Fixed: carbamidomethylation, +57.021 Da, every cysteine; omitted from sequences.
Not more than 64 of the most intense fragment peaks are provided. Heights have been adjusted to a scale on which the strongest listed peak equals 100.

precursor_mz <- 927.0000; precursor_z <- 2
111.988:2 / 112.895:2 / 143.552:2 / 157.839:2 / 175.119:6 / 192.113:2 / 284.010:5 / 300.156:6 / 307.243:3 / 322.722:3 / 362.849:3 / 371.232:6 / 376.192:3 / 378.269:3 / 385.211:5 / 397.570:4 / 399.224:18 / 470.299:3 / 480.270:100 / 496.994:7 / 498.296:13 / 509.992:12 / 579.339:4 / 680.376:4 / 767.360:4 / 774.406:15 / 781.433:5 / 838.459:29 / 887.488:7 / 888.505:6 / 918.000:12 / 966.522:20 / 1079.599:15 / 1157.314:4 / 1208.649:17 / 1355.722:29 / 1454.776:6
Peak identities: 480.270 = y4, 1355.722 = y12, 838.459 = y8, 966.522 = y9, 399.224 = b4, 1208.649 = y11, 1079.599 = y10, 774.406 = b7, 498.296 = b5, 918.000 = prec-H2O 2+, 887.488 = b8, 175.119 = y1, 1454.776 = y13, 371.232 = a4, 300.156 = b3, 781.433 = y7, 385.211 = int. ADVV, 680.376 = y6, 579.339 = y5, 470.299 = a5
Potential peptides:
1) LADVVFEIQGTTVPAHR [0.99]
Calculated mass: 1851.9843 Da; Backbone bonds with an ion: 12 of 16; Species: Homo sapiens; Measured neutral mass: 1851.985 Da

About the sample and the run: Material from Homo sapiens was analysed. Fragmentation = HCD.